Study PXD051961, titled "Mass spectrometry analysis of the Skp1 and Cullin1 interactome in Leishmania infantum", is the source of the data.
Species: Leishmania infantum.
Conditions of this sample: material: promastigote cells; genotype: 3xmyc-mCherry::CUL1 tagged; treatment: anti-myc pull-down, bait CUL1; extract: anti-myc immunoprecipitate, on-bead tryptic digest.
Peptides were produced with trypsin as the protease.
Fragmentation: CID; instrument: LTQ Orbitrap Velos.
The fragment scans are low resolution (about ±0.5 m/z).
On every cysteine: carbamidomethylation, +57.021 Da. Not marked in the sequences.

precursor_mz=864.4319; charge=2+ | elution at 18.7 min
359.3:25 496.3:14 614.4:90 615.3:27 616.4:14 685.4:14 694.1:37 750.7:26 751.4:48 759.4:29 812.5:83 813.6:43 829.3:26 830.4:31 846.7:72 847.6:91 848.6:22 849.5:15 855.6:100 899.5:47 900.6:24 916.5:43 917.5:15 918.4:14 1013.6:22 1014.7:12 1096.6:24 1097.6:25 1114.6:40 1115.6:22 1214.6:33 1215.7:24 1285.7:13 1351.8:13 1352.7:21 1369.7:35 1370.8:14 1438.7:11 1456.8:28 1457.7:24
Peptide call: DLLTASNNSPTPSASPR
Probability correct: 99%
Calculated monoisotopic mass: 1726.8486 Da | Matched intensity: 70% | Backbone bonds with an ion: 9 of 16 | Species: Leishmania infantum | Observed mass: 1726.849 Da
Interpreted peaks:
359.3 25 y3
496.3 14 b5-H2O
614.4 90 y6
615.3 27 y6 isotope
616.4 14 none
685.4 14 none
694.1 37 y14++
750.7 26 y15++
751.4 48 none
759.4 29 none
812.5 83 y8
813.6 43 y8 isotope
829.3 26 none
830.4 31 none
846.7 72 none
847.6 91 none
848.6 22 none
849.5 15 none
855.6 100 parent-H2O++
899.5 47 y9
900.6 24 y9 isotope
916.5 43 b9
917.5 15 b9 isotope
918.4 14 none
1013.6 22 y10 or b10
1014.7 12 none
1096.6 24 b11-H2O
1097.6 25 b11-NH3
1114.6 40 b11
1115.6 22 b11 isotope
1214.6 33 y12
1215.7 24 y12 isotope
1285.7 13 y13
1351.8 13 b14-H2O
1352.7 21 b14-NH3
1369.7 35 b14
1370.8 14 b14 isotope
1438.7 11 b15-H2O
1456.8 28 b15
1457.7 24 b15 isotope